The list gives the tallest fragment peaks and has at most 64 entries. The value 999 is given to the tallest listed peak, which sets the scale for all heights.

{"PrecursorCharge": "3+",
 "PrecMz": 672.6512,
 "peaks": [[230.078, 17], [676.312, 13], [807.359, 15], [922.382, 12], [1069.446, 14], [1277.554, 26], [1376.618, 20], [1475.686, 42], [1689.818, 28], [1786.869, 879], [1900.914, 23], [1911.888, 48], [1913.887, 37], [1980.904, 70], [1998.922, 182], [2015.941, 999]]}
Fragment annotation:
m/z 230.078: b2
m/z 676.312: y6
m/z 807.359: y7
m/z 922.382: y8
m/z 1069.446: y9
m/z 1277.554: y11
m/z 1376.618: y12
m/z 1475.686: y13
m/z 1689.818: y14
m/z 1786.869: y15
m/z 1900.914: y16
m/z 2015.941: p
Possible peptides: {"DNPK[+86.0368]VVHAFDMEDLGDK": "fairly confident, 90%"}
Error: +0.6 ppm
Share of listed intensity explained: 86%
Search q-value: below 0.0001
Protein's organism: Mus musculus
Order not fixed by the main ion series: H7-A8, E12-K17

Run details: Taxonomy: Mus musculus. Sample conditions: material: kidney. Digestion enzyme: trypsin. Instrument | timsTOF Pro. Fragment peaks have been charge-reduced to 1+ wherever their charge could be determined.